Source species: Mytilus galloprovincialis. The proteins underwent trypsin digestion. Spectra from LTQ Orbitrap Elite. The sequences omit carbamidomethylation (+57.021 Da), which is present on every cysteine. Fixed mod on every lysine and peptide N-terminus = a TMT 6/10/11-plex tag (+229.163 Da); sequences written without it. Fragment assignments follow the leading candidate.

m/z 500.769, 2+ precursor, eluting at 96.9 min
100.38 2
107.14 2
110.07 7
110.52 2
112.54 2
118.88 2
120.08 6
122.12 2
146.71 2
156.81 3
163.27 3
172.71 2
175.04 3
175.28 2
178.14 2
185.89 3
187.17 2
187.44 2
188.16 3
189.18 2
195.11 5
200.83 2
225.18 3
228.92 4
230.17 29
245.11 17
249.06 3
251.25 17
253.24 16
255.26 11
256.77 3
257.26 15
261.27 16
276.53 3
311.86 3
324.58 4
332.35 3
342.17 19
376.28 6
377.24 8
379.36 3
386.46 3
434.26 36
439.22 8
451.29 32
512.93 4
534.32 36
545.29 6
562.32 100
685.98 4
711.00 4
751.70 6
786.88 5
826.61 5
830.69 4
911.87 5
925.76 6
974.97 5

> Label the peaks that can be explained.
y2 = 245.11, y3 = 342.17, y4 = 439.22, b1 = 377.24, b2 = 434.26, b3 = 562.32, b3-NH3 = 545.29, a3 = 534.32, int(PP) = 195.11, immonium F = 120.08, cleaved tag = 230.17

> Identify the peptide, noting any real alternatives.
FGQPPPE
Conf.: 90%

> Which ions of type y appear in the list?
y2, y3 and y4.

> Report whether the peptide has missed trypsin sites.
Zero missed sites.